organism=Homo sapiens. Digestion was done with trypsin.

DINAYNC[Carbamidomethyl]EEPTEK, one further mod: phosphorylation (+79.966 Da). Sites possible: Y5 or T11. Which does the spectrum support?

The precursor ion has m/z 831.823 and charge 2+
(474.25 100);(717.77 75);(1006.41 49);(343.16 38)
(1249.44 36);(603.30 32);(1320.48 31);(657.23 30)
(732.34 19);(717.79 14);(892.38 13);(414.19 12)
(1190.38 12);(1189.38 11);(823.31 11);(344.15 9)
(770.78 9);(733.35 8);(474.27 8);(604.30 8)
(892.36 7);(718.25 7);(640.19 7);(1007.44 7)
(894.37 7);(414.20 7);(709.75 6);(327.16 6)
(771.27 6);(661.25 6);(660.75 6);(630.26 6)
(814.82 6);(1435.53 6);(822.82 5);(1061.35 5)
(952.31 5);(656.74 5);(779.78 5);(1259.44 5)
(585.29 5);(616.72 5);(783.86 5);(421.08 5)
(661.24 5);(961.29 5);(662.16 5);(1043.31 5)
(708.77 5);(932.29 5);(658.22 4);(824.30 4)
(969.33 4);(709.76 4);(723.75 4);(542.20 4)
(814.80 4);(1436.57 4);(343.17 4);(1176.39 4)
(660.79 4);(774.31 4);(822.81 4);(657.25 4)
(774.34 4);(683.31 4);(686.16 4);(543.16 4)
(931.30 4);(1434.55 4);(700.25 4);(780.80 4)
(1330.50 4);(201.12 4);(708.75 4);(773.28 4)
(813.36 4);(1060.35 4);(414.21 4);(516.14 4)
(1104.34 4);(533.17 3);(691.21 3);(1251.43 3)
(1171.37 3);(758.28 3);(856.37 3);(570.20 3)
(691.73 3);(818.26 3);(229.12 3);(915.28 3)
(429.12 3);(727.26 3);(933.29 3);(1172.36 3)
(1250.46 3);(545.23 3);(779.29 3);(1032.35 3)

The site turns out to be Y5: DINAY[Phospho]NC[Carbamidomethyl]EEPTEK. y4 at 474.25, y5 at 603.30 and y8 at 1006.41 can be explained by Y5 but not by T11.

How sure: near certain
Labelled peaks: 201.12 -> a2 | 229.12 -> b2 | 343.16 -> b3 | 414.19 -> b4 | 429.12 -> internal NAY[Phospho] | 474.25 -> y4 | 543.16 -> internal NAY[Phospho]N | 585.29 -> y5-H2O | 603.30 -> y5 | 640.19 -> b5-NH3 | 657.23 -> b5 | 660.75 -> y10^2+ | 661.25 -> y10^2+ iso1 | 708.77 -> y11-H2O^2+ | 717.77 -> y11^2+ | 732.34 -> y6 | 771.27 -> b6 | 774.31 -> y12^2+ | 822.81 -> p-H2O^2+ | 823.31 -> p-NH3^2+ | 892.38 -> y7 | 931.30 -> b7 | 1006.41 -> y8 | 1032.35 -> a8 | 1043.31 -> b8-NH3 | 1060.35 -> b8 | 1171.37 -> b9-H2O | 1172.36 -> b9-NH3 | 1189.38 -> b9 | 1190.38 -> b9 iso1 | 1249.44 -> y9 | 1320.48 -> y10 | 1434.55 -> y11